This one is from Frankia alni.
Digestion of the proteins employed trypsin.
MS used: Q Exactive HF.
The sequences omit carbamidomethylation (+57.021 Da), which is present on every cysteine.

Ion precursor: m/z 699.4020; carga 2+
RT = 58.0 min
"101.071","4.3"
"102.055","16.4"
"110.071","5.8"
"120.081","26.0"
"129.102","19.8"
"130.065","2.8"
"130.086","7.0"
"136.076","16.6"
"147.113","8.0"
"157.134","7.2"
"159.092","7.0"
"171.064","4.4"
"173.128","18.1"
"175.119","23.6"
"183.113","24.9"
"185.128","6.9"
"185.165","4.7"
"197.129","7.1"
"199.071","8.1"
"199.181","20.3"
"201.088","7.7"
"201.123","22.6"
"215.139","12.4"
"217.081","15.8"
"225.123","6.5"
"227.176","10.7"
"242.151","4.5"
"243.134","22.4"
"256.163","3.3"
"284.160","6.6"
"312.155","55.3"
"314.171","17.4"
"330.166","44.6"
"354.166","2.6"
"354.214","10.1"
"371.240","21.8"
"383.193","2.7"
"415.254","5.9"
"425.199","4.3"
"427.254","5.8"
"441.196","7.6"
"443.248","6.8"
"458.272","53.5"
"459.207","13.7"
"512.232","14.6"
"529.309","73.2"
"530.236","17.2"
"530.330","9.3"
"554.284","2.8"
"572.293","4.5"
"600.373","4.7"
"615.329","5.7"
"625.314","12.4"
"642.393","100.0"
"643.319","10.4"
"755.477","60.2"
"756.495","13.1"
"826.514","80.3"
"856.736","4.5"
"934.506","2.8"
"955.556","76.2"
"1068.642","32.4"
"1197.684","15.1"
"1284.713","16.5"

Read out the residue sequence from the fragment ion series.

The precursor appears at m/z 699.4020 with charge 2+; its neutral mass is 1396.789 Da.

Stepping through the y ions from the C-terminus, beginning from water plus a proton (19.018):
y1 175.119: +156.101 = R
y3 371.240: +196.121 = a gap (could be P + V, in either order)
y4 458.272: +87.032 = S
y5 529.309: +71.037 = A
y6 642.393: +113.084 = L/I
y7 755.477: +113.084 = L/I
y8 826.514: +71.037 = A
y9 955.556: +129.042 = E
y10 1068.642: +113.086 = L/I
y11 1197.684: +129.042 = E
y12 1284.713: +87.029 = S
MH+ minus the last y ion: 113.08 = L/I

Beginning at a proton (1.007), read the b ions from the N-terminus:
b2 201.123: +200.116 = a gap (could be L/I + S, or T + V, in either order)
b3 330.166: +129.043 = E
b4 443.248: +113.082 = L/I
b5 572.293: +129.045 = E

So far the sequence reads LSELEALLAS[gap 196.121]R, with masses in place of the unread parts. Any L could be I.

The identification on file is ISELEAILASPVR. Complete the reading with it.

The gap of 196.121 is PV, calculated 196.121.
Calculated mass 1396.793 Da; observed 1396.789 Da.

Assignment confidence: very strong
Ion assignments:
175.119 y1
371.240 y3
458.272 y4
529.309 y5
642.393 y6
755.477 y7
826.514 y8
955.556 y9
1068.642 y10
1197.684 y11
1284.713 y12
201.123 b2
330.166 b3
443.248 b4
572.293 b5
354.214 y3-17
183.113 b2-18
312.155 b3-18
554.284 b5-18
625.314 b6-18
173.128 a2
415.254 a4
157.134 int(AI-28)
185.128 int(AI)
197.129 int(PV)
199.071 int(SE-18)
199.181 int(IL-28)
201.088 int(EA)
215.139 int(EL-28)
217.081 int(SE)
225.123 int(EL-18)
227.176 int(IL)
243.134 int(EL)
284.160 int(SPV)
314.171 int(LEA)
427.254 int(LEAI)
459.207 int(SELE)
102.055 imm E